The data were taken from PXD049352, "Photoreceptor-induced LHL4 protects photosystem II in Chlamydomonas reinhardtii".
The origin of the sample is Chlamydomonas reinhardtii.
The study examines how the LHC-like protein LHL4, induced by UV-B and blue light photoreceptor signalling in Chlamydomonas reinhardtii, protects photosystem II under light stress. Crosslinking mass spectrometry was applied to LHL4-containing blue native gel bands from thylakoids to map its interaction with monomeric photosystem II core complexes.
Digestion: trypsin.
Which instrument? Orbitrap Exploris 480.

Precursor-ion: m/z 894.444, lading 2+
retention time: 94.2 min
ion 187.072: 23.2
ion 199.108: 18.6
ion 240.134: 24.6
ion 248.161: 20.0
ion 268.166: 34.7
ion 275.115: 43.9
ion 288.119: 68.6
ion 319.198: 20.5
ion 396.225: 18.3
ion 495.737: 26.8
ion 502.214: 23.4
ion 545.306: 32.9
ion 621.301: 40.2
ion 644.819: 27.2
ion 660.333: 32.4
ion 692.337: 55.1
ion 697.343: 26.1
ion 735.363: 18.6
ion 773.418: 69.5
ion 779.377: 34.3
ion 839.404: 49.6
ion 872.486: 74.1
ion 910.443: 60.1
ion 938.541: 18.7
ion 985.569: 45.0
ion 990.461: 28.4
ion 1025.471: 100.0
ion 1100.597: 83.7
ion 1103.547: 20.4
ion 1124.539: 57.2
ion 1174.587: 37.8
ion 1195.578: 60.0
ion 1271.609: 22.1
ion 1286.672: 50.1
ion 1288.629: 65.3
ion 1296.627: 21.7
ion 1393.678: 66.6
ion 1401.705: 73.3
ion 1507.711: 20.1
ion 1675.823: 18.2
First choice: TGEVDWDLVIDAEVAR - 99%
Modifications: none; Molecular formula: C78H122N20O28; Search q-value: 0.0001; Residues whose order the peaks leave open: T1-E3, A12-R16
Peaks accounted for: 288.119 -> b3 | 502.214 -> b5 | 545.306 -> y5 | 660.333 -> y6 | 773.418 -> y7 | 872.486 -> y8 | 985.569 -> y9 | 1100.597 -> y10 | 1286.672 -> y11 | 1401.705 -> y12